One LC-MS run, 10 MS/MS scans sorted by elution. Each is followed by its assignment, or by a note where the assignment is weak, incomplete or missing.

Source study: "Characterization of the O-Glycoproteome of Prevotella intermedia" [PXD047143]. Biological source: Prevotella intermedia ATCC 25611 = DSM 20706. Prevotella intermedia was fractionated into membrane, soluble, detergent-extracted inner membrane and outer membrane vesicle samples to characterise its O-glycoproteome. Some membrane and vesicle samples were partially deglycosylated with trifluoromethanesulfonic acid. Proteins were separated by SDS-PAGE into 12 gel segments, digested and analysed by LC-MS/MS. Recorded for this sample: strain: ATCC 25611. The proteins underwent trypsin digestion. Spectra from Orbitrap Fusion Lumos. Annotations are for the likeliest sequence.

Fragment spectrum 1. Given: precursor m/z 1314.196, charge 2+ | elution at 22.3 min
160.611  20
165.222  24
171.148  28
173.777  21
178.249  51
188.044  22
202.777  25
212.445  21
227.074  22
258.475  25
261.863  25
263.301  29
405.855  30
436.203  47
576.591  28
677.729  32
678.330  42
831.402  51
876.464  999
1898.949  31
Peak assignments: nothing assigned
Proposed peptides: unidentified

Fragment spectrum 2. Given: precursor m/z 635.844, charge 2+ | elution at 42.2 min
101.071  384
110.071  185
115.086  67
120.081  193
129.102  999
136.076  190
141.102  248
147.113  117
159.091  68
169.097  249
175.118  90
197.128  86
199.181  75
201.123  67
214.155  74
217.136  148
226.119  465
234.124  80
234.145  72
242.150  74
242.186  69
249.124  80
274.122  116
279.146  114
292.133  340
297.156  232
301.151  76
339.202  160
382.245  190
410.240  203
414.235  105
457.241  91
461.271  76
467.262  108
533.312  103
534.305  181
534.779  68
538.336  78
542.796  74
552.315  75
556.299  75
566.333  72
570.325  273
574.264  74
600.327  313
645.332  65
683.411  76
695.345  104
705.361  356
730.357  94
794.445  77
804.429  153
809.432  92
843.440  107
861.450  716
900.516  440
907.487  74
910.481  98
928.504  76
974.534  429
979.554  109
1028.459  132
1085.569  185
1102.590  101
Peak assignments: 292.133: y2 +C(cam)L, 533.312: y4 +KL, 705.361: y6 +GD, 804.429: y7 +V, 861.450: y8 +G, 974.534: y9 +L, 1102.590: y10 +Q, 600.327: y11++ +P, 169.097: b2 +AP, 297.156: b3 +Q, 410.240: b4 +L, 467.262: b5 +G, 566.333: b6 +V, 979.554: b10, 274.122: y2-H2O, 843.440: y8-H2O, 1085.569: y10-NH3, 542.796: y10-H2O++, 279.146: b3-H2O, 141.102: a2, 382.245: a4, 538.336: a6, 301.151: GDK internal, 339.202: PQL internal, 414.235: GDKL internal, 552.315: PQLGVG internal, 101.071: immonium Q
Proposed peptides: {"APQLGVGDKLC(cam)L": "secure"}
Formula: C55H95N15O17S; Termini: one end was not made by the enzyme

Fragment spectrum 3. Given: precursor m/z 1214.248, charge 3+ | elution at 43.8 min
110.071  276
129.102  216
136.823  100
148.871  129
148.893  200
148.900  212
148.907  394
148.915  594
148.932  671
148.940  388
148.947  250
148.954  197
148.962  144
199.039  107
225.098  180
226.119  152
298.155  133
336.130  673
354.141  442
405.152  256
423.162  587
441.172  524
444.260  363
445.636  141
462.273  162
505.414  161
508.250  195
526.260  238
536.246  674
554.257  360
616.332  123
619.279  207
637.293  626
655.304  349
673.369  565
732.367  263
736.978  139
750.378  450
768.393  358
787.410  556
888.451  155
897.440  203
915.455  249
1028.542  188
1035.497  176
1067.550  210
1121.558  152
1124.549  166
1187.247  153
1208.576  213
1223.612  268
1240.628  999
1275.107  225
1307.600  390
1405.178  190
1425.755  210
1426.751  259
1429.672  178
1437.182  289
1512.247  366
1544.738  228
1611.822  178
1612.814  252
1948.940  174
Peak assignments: 462.273: y3 +W(ox)LK, 673.369: y5 +PN, 787.410: y6 +N, 1240.628: y10, 1425.755: y12 +GK, 1611.822: y14 +GE, 1437.182: y24++, 354.141: b3 +ESH, 441.172: b4 +S, 554.257: b5 +I, 655.304: b6 +T, 768.393: b7 +I, 915.455: b8 +F, 1028.542: b9 +I, 129.102: y1-H2O, 444.260: y3-H2O, 1223.612: y10-NH3, 1405.178: y24-CH4SO++, 336.130: b3-H2O, 423.162: b4-H2O, 536.246: b5-H2O, 637.293: b6-H2O, 750.378: b7-H2O, 897.440: b8-H2O, 1067.550: b10-H2O, 526.260: a5, 1208.576: precursor-NH3+++, 225.098: SH internal, 226.119: PQ internal, 110.071: immonium H, 1426.751: y12 isotope, 1612.814: y14 isotope
Proposed peptides: {"ESHSITIFIGEDDKM(ox)FYGEGKPQLDNPNW(ox)LK": "uncertain"}

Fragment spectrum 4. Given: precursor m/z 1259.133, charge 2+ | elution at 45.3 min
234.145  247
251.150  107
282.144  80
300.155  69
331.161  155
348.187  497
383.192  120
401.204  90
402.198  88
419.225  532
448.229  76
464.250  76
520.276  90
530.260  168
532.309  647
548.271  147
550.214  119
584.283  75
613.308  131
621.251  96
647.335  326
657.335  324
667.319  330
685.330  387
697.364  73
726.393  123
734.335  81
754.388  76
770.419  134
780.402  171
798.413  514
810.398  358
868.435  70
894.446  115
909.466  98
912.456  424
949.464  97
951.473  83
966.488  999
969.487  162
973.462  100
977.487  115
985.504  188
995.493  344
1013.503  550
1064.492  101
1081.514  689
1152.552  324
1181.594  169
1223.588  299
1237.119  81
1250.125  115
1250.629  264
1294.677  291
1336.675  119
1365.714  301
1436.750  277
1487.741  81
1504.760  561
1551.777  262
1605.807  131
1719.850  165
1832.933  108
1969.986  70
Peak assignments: 234.145: y2 +SK, 348.187: y3 +N, 419.225: y4 +A, 532.309: y5 +L, 647.335: y6 +D, 810.398: y7 +Y, 909.466: y8 +V, 966.488: y9 +G, 1081.514: y10 +N(deam), 1152.552: y11 +A, 1223.588: y12 +A, 1336.675: y13 +L, 1504.760: y15 +PA, 1605.807: y16 +T, 1719.850: y17 +N, 1832.933: y18 +L, 1969.986: y19 +H, 985.504: y19++, 300.155: b3 +TPT, 401.204: b4 +T, 548.271: b5 +F, 685.330: b6 +H, 798.413: b7 +L, 912.456: b8 +N, 1013.503: b9 +T, 1181.594: b11 +PA, 1294.677: b12 +L, 1365.714: b13 +A, 1436.750: b14 +A, 1551.777: b15 +N(deam), 331.161: y3-NH3, 402.198: y4-NH3, 949.464: y9-NH3, 1064.492: y10-NH3, 1487.741: y15-NH3, 282.144: b3-H2O, 383.192: b4-H2O, 530.260: b5-H2O, 667.319: b6-H2O, 780.402: b7-H2O, 894.446: b8-H2O, 995.493: b9-H2O, 520.276: a5, 657.335: a6, 770.419: a7, 1250.125: precursor-H2O++, 1250.629: precursor-NH3++, 251.150: HL internal, 584.283: PTTFH internal, 697.364: PTTFHL internal
Proposed peptides: {"TPTTFHLNTPALAAN(deam)GVYDLANSK": "secure"}
Formula: C112H173N29O37

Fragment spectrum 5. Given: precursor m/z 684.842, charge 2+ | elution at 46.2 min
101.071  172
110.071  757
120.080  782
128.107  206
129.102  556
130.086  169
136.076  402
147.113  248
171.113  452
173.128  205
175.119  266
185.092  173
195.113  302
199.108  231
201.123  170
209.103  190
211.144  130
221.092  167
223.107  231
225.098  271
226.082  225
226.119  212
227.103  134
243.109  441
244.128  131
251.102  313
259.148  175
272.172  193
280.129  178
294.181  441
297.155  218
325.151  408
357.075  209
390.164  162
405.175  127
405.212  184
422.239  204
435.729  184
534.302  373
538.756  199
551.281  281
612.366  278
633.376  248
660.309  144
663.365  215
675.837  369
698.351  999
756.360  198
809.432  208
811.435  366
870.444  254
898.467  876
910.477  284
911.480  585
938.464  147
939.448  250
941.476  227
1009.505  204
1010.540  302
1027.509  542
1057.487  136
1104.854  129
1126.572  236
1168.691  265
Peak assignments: 147.113: y1 +K, 294.181: y2 +F, 422.239: y3 +Q, 551.281: y4 +E, 698.351: y5 +F, 811.435: y6 +I, 898.467: y7 +S, 1027.509: y8 +E, 1126.572: y9 +V, 243.109: b2 +QN, 129.102: y1-H2O, 130.086: y1-NH3, 405.212: y3-NH3, 1009.505: y8-H2O, 225.098: b2-H2O, 226.082: b2-NH3, 325.151: b3-NH3, 1057.487: b9-H2O, 101.071: a1, 675.837: precursor-H2O++, 173.128: SI-CO internal, 201.123: SI internal, 405.175: FEQ internal, 120.080: immonium F
Proposed peptides: {"QNVESIFEQFK": "secure"}
Formula: C62H93N15O20; Termini: one end was not made by the enzyme

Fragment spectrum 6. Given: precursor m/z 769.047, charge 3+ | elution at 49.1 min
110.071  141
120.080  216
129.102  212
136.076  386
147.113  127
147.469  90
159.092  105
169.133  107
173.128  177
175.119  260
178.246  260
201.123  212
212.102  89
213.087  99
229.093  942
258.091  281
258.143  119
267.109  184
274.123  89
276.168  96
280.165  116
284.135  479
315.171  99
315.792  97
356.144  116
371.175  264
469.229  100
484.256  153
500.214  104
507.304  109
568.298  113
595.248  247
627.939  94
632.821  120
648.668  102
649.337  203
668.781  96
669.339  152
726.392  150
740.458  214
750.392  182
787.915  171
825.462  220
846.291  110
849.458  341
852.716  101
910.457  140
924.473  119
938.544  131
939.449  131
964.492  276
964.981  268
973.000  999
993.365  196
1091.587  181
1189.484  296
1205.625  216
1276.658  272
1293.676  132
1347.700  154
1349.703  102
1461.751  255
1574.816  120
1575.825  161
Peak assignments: 147.113: y1 +K, 507.304: y4 +GFR, 750.392: y6 +NE, 849.458: y7 +V, 1091.587: y9 +EI, 1205.625: y10 +N, 1276.658: y11 +A, 1347.700: y12 +A, 1461.751: y13 +N, 1574.816: y14 +L, 787.915: y14++, 924.473: y16++ +C(cam)I, 973.000: y17++ +P, 229.093: b3 +GGN, 129.102: y1-H2O, 964.492: y17-NH3++, 371.175: PC(cam)I internal, 484.256: PC(cam)IL internal, 669.339: PC(cam)ILNA internal, 120.080: immonium F, 1575.825: y14 isotope
Proposed peptides: {"GGNMPC(cam)ILNAANEIVNEGFRK selected as M+1": "secure"}
Formula: C97H158N30O31S2; Protein match: 1-deoxy-D-xylulose 5-phosphate reductoisomerase (dxr, A0A2G8IAV9); Position in protein: 317-337

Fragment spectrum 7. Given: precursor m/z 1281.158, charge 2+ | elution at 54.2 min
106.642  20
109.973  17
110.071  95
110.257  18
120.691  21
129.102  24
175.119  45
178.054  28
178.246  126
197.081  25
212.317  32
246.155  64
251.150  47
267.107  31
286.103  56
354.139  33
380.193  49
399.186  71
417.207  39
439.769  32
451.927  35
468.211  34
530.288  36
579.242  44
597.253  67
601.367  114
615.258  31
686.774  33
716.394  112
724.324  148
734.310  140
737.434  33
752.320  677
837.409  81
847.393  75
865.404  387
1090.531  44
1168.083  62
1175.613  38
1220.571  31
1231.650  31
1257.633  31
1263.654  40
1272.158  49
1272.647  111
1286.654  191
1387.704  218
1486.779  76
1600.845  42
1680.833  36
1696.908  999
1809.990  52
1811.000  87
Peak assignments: 175.119: y1 +R, 246.155: y2 +A, 601.367: y5 +ILE, 716.394: y6 +D, 1090.531: y10, 1286.654: y12 +PV, 1387.704: y13 +T, 1486.779: y14 +V, 1696.908: y16 +PI, 1809.990: y17 +L, 286.103: b2 +(ac)-EN, 399.186: b3 +L, 615.258: b5 +SE, 752.320: b6 +H, 865.404: b7 +L, 468.211: b4-H2O, 597.253: b5-H2O, 734.310: b6-H2O, 847.393: b7-H2O, 1257.633: b11-H2O, 724.324: a6, 837.409: a7, 1272.158: precursor-H2O++, 1272.647: precursor-NH3++, 251.150: HL internal, 267.107: EH internal, 354.139: SEH internal, 380.193: EHL internal, 110.071: immonium H, 1811.000: y17 isotope
Proposed peptides: {"(ac)-ENLSEHLPIVTPVTSADDILEAR": "probable"}
Formula: C111H181N29O40

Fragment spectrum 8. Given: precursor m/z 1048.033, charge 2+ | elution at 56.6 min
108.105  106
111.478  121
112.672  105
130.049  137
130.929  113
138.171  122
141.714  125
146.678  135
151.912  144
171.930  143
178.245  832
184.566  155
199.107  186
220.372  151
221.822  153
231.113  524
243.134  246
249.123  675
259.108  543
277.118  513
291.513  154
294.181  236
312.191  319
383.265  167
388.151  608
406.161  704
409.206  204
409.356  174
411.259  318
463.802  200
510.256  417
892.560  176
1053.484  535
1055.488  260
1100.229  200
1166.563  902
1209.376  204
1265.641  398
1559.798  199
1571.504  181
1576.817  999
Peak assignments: 409.206: y3 +FDK, 510.256: y4 +T, 1053.484: y9, 1166.563: y10 +L, 1265.641: y11 +V, 1576.817: y14 +PTL, 277.118: b2 +EF, 406.161: b3 +E, 1559.798: y14-NH3, 259.108: b2-H2O, 388.151: b3-H2O, 249.123: a2, 199.107: PT internal, 243.134: EL internal, 294.181: LPT-H2O internal, 312.191: LPT internal, 411.259: PTLV internal
Proposed peptides: {"EFELPTLVLSENNVTFDK": "probable"}
Formula: C95H147N21O32; Termini: one end was not made by the enzyme

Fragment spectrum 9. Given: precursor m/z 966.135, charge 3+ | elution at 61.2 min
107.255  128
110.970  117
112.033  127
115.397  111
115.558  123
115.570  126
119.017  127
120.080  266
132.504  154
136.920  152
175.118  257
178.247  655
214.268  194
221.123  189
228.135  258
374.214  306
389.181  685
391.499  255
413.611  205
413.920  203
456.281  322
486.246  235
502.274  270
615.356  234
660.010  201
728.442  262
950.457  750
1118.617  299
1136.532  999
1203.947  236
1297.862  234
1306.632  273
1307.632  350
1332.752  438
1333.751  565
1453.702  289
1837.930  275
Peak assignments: 175.118: y1 +R, 374.214: y3 +AQ, 502.274: y4 +Q, 615.356: y5 +L, 728.442: y6 +L, 950.457: y7 +C(cys), 1136.532: y8 +W, 1306.632: y10 +AV, 1453.702: y11 +F, 120.080: immonium F, 1307.632: y10 isotope
Proposed peptides: {"EGLALLNGTQNMNSFAVWC(cys)LLQAQR": "uncertain"}

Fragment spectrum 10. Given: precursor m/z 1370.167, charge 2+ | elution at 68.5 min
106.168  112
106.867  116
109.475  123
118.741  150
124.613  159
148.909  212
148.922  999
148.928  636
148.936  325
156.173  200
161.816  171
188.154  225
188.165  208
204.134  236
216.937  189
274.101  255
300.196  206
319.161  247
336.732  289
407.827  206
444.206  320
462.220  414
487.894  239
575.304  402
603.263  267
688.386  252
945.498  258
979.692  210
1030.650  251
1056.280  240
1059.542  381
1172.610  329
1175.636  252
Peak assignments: 204.134: y2 +GK, 319.161: y3 +D, 462.220: y4 +E(me), 575.304: y5 +I, 688.386: y6 +L, 945.498: y8 +EQ, 1059.542: y9 +N, 1172.610: y10 +L, 603.263: b6, 444.206: y4-H2O, 274.101: TGD internal
Proposed peptides: {"DITGDTSFLEM(ox)LDILNEQLIE(me)DGK": "uncertain"}